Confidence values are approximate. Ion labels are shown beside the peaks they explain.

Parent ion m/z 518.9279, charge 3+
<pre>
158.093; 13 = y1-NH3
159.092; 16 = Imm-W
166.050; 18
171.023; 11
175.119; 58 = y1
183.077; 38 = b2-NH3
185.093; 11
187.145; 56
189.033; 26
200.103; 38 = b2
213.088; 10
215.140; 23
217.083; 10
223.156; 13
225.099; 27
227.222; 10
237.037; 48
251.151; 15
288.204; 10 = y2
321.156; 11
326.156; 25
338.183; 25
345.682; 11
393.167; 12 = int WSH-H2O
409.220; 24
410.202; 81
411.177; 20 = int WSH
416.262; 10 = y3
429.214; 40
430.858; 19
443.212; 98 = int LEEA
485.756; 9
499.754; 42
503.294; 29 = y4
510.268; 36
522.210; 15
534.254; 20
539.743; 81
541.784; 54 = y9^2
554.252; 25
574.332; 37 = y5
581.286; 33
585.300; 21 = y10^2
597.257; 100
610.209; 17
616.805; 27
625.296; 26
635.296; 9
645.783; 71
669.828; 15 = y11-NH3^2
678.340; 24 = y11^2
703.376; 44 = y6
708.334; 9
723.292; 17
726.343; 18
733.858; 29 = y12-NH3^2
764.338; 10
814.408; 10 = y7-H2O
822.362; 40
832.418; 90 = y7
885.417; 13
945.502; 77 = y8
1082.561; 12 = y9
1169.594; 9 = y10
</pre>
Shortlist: {"AQWSHLEEASQLR": "very high"}
Modified residues: none; Elemental formula: C67H103N21O22; Monoisotopic mass: 1553.7587 Da; Precursor error: +2.1 ppm; From protein: Spectrin beta chain (sptbn2, A0AB32TRJ9)
Probable second peptide in the scan: RHEMPPHIYAITDTAYR/4 at m/z 518.51, with y2 338.183, y3 409.220, y4 510.268, b4 554.252, y5 625.296, y6 726.343, b7 885.417

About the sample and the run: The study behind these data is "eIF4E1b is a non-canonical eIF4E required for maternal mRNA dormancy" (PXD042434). Species of origin: Danio rerio. Proteolytic enzyme: trypsin. Which fragmentation method? HCD.